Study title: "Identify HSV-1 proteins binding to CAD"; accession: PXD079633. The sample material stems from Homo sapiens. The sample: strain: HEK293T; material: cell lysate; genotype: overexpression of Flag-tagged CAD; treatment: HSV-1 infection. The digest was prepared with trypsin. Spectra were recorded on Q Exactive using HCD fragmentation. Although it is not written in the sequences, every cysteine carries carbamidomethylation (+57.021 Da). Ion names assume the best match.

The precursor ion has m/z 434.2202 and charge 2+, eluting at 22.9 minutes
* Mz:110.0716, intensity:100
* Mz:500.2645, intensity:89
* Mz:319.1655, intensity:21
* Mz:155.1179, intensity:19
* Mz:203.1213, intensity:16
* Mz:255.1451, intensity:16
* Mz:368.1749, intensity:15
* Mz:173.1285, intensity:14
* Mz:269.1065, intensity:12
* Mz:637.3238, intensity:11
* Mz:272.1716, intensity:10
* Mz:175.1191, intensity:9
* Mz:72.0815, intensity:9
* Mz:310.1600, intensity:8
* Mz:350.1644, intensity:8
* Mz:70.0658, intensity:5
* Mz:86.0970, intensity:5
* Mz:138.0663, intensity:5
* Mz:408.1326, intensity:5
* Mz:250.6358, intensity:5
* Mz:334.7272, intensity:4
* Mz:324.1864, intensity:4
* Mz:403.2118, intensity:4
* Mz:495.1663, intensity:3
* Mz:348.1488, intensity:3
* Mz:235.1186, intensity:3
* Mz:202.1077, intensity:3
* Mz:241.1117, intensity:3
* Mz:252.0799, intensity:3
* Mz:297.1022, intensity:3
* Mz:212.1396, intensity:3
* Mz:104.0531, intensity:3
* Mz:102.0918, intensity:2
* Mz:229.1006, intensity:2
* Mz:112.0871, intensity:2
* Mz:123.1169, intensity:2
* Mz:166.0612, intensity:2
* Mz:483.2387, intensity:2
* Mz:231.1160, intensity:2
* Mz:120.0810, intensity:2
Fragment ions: y1 = 175.1191, y2 = 272.1716, y3 = 403.2118, y4 = 500.2645, y4++ = 250.6358, y5 = 637.3238, y5++ = 319.1655, b2 = 231.1160, b3 = 368.1749, y2-NH3 = 255.1451, y4-NH3 = 483.2387, b3-H2O = 350.1644, a2 = 203.1213, PM internal = 229.1006, HP internal = 235.1186, MH-CO internal = 241.1117, MH internal = 269.1065, imm. P = 70.0658, imm. V = 72.0815, imm. M = 104.0531, imm. H = 110.0716, imm. R-NH3 = 112.0871
Best candidate: VMHPMPR, probability 0.98
Modifications: none
Monoisotopic mass: 866.4255 Da
Mass error: +0.4 ppm
Intensity explained: 79%
Protein's organism: Homo sapiens
Measured neutral mass: 866.426 Da
Termini: one end was not made by the enzyme